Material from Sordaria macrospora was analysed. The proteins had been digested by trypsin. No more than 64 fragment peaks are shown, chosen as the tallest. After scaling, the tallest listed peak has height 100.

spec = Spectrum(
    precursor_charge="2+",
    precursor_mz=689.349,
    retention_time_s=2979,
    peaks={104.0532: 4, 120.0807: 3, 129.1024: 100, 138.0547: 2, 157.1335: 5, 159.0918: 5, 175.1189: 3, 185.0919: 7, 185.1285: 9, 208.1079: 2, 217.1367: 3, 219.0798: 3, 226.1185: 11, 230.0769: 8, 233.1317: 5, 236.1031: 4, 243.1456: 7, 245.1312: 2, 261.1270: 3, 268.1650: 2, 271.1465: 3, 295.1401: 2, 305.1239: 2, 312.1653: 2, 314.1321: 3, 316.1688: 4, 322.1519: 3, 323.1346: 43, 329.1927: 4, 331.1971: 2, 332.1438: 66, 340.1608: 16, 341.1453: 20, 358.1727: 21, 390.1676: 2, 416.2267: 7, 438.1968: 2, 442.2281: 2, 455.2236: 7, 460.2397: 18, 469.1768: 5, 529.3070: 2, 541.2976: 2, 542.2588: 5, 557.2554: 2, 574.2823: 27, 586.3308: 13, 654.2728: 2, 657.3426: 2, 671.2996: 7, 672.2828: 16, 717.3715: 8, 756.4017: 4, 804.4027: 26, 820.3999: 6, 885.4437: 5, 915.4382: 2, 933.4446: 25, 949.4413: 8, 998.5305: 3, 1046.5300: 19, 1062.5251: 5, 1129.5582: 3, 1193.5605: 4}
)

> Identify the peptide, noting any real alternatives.
LAM[Oxidation]LESMGLSGPR
Probability correct: 99%

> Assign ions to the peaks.
104.0532 is M immonium | 157.1335 is a2 | 175.1189 is y1 | 185.1285 is b2 | 268.1650 is b3-CH4SO | 312.1653 is y3-NH3 | 329.1927 is y3 | 390.1676 is M[Oxidation]LE internal | 416.2267 is y4 | 529.3070 is y5 | 586.3308 is y6 | 657.3426 is precursor-CH4SO++ | 717.3715 is y7 | 804.4027 is y8 | 915.4382 is y9-H2O | 933.4446 is y9 | 1046.5300 is y10 | 1193.5605 is y11

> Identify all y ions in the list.
y1, y3, y4, y5, y6, y7, y8, y9, y10 and y11.

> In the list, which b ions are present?
b2.